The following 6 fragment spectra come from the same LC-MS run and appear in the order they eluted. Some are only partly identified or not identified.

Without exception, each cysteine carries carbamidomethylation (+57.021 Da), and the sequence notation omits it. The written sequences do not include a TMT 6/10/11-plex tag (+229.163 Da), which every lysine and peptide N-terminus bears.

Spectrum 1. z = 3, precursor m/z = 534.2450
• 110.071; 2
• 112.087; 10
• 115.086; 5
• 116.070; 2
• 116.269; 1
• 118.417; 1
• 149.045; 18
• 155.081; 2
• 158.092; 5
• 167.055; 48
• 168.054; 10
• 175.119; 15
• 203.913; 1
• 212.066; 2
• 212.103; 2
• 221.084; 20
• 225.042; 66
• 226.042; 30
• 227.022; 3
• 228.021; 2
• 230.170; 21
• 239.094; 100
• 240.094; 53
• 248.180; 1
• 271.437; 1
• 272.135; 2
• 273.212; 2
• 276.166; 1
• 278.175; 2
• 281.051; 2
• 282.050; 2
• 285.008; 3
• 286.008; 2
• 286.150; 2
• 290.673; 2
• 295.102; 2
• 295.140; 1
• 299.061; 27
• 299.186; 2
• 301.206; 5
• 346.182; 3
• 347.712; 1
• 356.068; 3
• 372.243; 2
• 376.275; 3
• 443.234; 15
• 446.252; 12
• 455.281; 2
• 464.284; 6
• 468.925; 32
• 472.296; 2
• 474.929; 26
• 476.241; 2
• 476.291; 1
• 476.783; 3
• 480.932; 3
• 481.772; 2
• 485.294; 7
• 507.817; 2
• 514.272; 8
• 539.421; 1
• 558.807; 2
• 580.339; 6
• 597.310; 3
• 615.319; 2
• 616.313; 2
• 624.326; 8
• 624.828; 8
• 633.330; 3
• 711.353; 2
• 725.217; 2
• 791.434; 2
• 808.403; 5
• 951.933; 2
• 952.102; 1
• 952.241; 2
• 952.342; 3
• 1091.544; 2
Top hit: AAS(ph)RPNT(ph)APGGGR (probable)
Matched intensity: 15%
Protein: Calmodulin (CHLRE_01g003524v5, A0A2K3E512)
What each peak is: 112.087 = immonium R-NH3, 158.092 = y(1)-NH3, 175.119 = y(1), 230.170 = intact tag, 272.135 = y(3)-NH3, 273.212 = a(1), 299.186 = b(4)-H3PO4²⁺, 301.206 = b(1), 346.182 = y(4), 347.712 = b(5)-H3PO4²⁺, 372.243 = b(2), 443.234 = y(5), 514.272 = y(6), 597.310 = y(7)-H3PO4, 711.353 = y(8)-H3PO4, 808.403 = y(9)-H3PO4

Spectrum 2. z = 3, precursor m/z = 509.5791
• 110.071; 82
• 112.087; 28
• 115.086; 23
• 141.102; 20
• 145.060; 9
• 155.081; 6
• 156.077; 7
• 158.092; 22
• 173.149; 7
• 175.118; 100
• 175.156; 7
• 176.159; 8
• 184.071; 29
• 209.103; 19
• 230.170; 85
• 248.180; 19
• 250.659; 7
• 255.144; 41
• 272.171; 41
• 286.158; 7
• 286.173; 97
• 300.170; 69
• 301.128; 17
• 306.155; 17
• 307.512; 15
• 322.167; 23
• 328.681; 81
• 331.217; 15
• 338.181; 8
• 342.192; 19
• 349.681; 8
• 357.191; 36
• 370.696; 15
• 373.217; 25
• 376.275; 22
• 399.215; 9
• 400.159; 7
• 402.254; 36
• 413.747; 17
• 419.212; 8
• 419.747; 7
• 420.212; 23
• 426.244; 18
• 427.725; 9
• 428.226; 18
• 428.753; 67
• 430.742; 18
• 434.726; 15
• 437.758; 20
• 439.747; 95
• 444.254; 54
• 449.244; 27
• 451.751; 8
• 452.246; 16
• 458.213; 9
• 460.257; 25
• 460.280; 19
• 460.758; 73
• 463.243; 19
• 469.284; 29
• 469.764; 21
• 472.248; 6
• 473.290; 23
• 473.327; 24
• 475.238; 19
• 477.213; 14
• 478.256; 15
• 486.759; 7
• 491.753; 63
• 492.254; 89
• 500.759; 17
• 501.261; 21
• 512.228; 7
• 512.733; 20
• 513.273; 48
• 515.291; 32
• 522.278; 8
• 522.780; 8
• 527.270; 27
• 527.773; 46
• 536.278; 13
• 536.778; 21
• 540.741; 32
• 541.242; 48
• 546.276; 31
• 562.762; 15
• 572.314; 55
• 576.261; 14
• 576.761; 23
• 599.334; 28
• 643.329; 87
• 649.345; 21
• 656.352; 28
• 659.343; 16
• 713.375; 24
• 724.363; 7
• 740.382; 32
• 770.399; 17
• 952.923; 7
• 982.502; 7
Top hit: TAAS(ph)GGGGSGAATPR (secure)
Matched intensity: 26%
Protein: EML-like second beta-propeller domain-containing protein (CHLRE_06g303400v5, A0A2K3DR49)
What each peak is: 112.087 = immonium R-NH3, 158.092 = y(1)-NH3, 175.118 = y(1), 230.170 = intact tag, 255.144 = y(2)-NH3, 272.171 = y(2), 331.217 = b(1), 349.681 = y(8)-H2O²⁺, 373.217 = y(3), 402.254 = b(2), 426.244 = y(4)-H2O, 444.254 = y(4), 473.290 = b(3), 515.291 = y(5), 572.314 = y(6), 599.334 = b(5)-H3PO4, 656.352 = b(6)-H3PO4, 659.343 = y(7), 713.375 = b(7)-H3PO4, 770.399 = b(8)-H3PO4

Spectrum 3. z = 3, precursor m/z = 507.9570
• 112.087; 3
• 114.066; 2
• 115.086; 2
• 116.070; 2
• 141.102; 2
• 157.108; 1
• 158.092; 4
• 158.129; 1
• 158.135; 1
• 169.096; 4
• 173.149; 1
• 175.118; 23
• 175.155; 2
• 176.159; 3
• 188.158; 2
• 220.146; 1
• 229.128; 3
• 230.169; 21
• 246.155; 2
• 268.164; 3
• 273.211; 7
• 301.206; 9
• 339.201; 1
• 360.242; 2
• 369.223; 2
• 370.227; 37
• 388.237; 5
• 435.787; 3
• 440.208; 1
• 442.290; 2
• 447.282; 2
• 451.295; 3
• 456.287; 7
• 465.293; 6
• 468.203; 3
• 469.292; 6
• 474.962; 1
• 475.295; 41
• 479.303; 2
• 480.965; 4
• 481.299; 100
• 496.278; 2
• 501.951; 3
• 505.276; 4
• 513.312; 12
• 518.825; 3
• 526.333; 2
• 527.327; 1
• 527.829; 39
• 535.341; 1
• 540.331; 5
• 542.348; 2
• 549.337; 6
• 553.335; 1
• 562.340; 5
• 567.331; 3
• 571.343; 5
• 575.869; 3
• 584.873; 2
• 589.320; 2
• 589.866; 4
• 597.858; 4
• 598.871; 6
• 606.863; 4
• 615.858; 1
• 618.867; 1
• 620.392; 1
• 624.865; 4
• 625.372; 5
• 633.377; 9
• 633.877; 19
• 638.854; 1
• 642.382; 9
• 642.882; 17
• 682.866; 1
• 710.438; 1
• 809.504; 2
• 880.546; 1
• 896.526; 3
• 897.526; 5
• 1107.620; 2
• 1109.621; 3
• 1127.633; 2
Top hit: AS(ph)PSKPAVAR (secure)
Matched intensity: 49%
Protein: Uncharacterized protein (CHLRE_03g188001v5, A0A2K3DY55)
What each peak is: 112.087 = immonium R-NH3, 141.102 = int(PA-CO), 157.108 = y(1)-H2O, 158.092 = y(1)-NH3, 169.096 = int(PA), 175.118 = y(1), 229.128 = y(2)-NH3, 230.169 = intact tag, 246.155 = y(2), 268.164 = int(PAV), 273.211 = a(1), 301.206 = b(1), 339.201 = int(PAVA), 370.227 = b(2)-H3PO4, 435.787 = y(6)²⁺, 440.208 = a(2), 456.287 = b(5)-H3PO4²⁺, 468.203 = b(2), 475.295 = prec-H3PO4³⁺, 479.303 = y(7)²⁺, 501.951 = prec-H2O³⁺, 505.276 = b(5)²⁺, 513.312 = y(5), 518.825 = y(8)-H2O²⁺, 527.829 = y(8)²⁺, 540.331 = b(7)-H3PO4²⁺, 542.348 = int(PSK), 562.340 = y(9)-H3PO4²⁺, 589.320 = b(7)²⁺, 589.866 = b(8)-H3PO4²⁺, 638.854 = b(8)²⁺, 710.438 = int(PSKPA), 809.504 = int(PSKPAV)

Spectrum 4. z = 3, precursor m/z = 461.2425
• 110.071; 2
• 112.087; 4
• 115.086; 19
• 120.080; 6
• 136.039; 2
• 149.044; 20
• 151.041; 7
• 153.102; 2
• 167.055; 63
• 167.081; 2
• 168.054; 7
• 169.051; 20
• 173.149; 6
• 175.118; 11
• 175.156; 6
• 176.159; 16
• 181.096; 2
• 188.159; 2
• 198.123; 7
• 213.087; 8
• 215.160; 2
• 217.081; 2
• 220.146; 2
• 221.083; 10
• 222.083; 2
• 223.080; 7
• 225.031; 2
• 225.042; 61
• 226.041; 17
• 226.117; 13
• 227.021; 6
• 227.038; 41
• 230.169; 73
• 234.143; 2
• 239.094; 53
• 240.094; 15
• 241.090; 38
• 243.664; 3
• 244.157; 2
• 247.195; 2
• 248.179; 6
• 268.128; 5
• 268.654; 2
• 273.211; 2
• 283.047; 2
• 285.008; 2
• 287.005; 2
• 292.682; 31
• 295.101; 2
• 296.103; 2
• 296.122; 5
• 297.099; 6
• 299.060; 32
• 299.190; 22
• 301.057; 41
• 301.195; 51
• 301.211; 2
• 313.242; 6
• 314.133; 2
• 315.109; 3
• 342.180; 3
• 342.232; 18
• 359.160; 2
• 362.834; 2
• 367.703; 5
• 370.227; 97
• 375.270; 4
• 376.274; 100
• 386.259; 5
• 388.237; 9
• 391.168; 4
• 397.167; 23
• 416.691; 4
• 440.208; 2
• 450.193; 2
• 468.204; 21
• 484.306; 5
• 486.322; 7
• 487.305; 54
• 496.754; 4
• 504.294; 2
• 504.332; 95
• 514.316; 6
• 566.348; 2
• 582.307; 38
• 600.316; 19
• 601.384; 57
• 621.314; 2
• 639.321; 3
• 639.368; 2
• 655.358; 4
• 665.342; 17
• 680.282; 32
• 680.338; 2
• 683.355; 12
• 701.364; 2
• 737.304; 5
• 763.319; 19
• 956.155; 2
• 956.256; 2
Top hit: S(ph)APDTPQK (secure)
Matched intensity: 51%
Protein: Uncharacterized protein (CHLRE_09g389150v5, A0A2K3DDM6)
What each peak is: 198.123 = int(PQ-CO), 213.087 = int(PD), 217.081 = int(DT), 226.117 = int(PQ), 230.169 = intact tag, 244.157 = y(2)-NH3²⁺, 292.682 = y(3)-NH3²⁺, 296.122 = int(PDT-H2O), 301.195 = y(3)²⁺, 314.133 = int(PDT), 370.227 = b(2)-H3PO4, 376.274 = y(1), 397.167 = b(1), 440.208 = a(2), 450.193 = b(2)-H2O, 468.204 = b(2), 486.322 = y(2)-H2O, 487.305 = y(2)-NH3, 504.332 = y(2), 582.307 = b(4)-H3PO4, 601.384 = y(3), 680.282 = b(4), 683.355 = b(5)-H3PO4, 763.319 = b(5)-H2O

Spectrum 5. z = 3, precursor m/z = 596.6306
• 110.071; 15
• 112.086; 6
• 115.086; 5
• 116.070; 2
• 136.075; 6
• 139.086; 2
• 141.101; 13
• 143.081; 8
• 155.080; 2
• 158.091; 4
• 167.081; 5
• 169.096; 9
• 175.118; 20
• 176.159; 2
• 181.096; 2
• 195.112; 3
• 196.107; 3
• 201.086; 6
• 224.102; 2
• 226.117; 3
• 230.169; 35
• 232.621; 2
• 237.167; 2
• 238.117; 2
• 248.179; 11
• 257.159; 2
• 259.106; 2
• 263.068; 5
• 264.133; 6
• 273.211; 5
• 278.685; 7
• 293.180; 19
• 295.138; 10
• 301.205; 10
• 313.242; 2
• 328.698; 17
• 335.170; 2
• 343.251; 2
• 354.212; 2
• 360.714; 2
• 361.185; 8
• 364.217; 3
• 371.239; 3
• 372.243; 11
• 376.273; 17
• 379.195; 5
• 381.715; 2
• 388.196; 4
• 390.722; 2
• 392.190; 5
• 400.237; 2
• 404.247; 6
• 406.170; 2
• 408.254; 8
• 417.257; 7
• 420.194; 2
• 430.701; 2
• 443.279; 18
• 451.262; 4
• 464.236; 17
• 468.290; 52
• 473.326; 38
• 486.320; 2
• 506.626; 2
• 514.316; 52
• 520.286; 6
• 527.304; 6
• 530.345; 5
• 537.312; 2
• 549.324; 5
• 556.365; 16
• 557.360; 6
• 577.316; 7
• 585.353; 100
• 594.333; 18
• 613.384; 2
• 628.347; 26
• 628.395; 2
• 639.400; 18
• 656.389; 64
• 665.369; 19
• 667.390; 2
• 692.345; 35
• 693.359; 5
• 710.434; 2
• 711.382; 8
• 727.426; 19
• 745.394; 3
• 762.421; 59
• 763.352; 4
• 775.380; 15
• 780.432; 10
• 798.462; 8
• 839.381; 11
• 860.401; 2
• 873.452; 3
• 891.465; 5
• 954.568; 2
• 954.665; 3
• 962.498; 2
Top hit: SM(ox)LDM(ox)PPTT(ph)PK (probable)
Matched intensity: 22%
Protein: MIR domain-containing protein (CHLRE_16g665450v5, A0A2K3CTW4)
What each peak is: 230.169 = intact tag, 237.167 = y(2)²⁺, 278.685 = y(3)-H3PO4²⁺, 376.273 = y(1), 400.237 = b(2)-CH4SO, 464.236 = b(2), 473.326 = y(2), 549.324 = a(3), 556.365 = y(3)-H3PO4, 577.316 = b(3), 628.347 = b(4)-CH4SO, 692.345 = b(4), 775.380 = b(5)-CH4SO, 839.381 = b(5)

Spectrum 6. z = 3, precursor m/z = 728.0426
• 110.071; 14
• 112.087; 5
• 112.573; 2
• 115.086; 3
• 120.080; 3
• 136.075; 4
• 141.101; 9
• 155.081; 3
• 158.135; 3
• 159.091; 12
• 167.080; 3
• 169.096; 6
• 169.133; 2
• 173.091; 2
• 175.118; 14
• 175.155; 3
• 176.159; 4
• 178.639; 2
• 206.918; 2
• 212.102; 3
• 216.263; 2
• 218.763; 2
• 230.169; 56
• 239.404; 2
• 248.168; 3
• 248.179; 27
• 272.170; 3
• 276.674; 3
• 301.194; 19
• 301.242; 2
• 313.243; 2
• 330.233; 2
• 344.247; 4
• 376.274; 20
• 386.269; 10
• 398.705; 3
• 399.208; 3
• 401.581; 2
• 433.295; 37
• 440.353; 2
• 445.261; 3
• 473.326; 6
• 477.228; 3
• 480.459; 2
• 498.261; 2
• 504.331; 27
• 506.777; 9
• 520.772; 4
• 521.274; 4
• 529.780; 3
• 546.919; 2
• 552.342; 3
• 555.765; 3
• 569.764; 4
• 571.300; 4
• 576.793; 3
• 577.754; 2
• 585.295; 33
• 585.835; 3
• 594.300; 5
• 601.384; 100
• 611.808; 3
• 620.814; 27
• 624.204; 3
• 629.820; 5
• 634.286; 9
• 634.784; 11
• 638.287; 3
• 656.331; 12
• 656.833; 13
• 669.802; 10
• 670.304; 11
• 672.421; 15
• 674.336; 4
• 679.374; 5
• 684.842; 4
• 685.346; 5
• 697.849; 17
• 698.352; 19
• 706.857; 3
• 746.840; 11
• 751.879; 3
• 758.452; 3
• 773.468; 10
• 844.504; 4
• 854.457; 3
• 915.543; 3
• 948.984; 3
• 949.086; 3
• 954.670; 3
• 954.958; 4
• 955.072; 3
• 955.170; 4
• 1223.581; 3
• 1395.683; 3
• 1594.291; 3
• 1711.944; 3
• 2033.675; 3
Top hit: RPS(ph)TSGGWEAATAPAGK (favoured) or RPSTS(ph)GGWEAATAPAGK (outside chance) or RPST(ph)SGGWEAATAPAGK (outside chance)
Localization is not certain.
Protein: C2HC/C3H-type domain-containing protein (CHLRE_03g185950v5, A0A2K3DY33)
What each peak is (top candidate): 112.087 = immonium R-NH3, 141.101 = int(AP-CO), 155.081 = int(AT-H2O), 159.091 = immonium W, 169.096 = int(AP), 173.091 = int(AT), 230.169 = intact tag, 276.674 = b(3)-H3PO4²⁺, 301.194 = y(4)²⁺, 376.274 = y(1), 386.269 = b(1), 433.295 = y(2), 504.331 = y(3), 520.772 = b(8)-H3PO4²⁺, 521.274 = b(8)-H3PO4²⁺ M+1, 552.342 = b(3)-H3PO4, 569.764 = b(8)²⁺, 585.295 = b(9)-H3PO4²⁺, 601.384 = y(4), 620.814 = b(10)-H3PO4²⁺, 634.286 = b(9)²⁺, 634.784 = b(9)²⁺ M+1, 656.331 = b(11)-H3PO4²⁺, 656.833 = b(11)-H3PO4²⁺ M+1, 669.802 = b(10)²⁺, 670.304 = b(10)²⁺ M+1, 672.421 = y(5), 706.857 = b(12)-H3PO4²⁺, 746.840 = b(12)-H2O²⁺, 773.468 = y(6), 844.504 = y(7), 854.457 = b(7)-H3PO4, 915.543 = y(8)

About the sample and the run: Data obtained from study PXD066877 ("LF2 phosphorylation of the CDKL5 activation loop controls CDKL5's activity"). Sample source (organism): Chlamydomonas reinhardtii. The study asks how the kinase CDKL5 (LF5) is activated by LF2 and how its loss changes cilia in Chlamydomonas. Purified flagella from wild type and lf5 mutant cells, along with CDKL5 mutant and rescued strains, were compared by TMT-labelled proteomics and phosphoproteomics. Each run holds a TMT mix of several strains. Digest: trypsin. The peptide ions were fragmented by HCD.